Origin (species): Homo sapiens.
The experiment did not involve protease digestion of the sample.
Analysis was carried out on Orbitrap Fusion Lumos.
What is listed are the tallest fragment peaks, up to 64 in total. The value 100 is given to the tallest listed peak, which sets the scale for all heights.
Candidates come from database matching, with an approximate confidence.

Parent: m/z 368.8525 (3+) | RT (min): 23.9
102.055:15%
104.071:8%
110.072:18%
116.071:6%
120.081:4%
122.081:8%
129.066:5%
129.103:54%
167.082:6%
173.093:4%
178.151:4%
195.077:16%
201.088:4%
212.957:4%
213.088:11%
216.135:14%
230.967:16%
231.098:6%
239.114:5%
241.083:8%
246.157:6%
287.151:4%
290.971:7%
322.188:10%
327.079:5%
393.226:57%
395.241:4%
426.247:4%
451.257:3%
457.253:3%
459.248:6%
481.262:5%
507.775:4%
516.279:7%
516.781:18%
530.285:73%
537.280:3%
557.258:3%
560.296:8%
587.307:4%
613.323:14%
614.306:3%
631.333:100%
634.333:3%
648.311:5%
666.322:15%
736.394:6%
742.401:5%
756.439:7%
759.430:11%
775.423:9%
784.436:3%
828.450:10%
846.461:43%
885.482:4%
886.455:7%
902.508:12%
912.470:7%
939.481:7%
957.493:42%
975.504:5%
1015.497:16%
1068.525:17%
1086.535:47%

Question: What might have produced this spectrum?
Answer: EESKTHFRA
Match confidence: very high
Could also be: none in contention

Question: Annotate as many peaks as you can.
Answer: y5 631.333, y4 530.285, y3 393.226, y7 846.461, y8-H2O 957.493, imm H 110.072, b8 1015.497, a1 102.055, internal-SK 216.135, y5-H2O 613.323, y6 759.430, y7-H2O 828.450, b2-H2O 241.083, a2 231.098, y2 246.157, y6-NH3 742.401, internal-TH 239.114, y8 975.504, imm F 120.081, b5-H2O 557.258, y5-NH3 614.306

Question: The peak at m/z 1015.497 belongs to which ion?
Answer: mz=1015.497; ion=b8; description=the first 8 residues (EESKTHFR), charge 1+

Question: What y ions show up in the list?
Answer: y2, y3, y4, y5, y6, y7 and y8.

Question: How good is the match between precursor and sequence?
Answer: Error -0.3 ppm vs. calculated m/z 368.8526.

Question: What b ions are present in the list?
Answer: b8.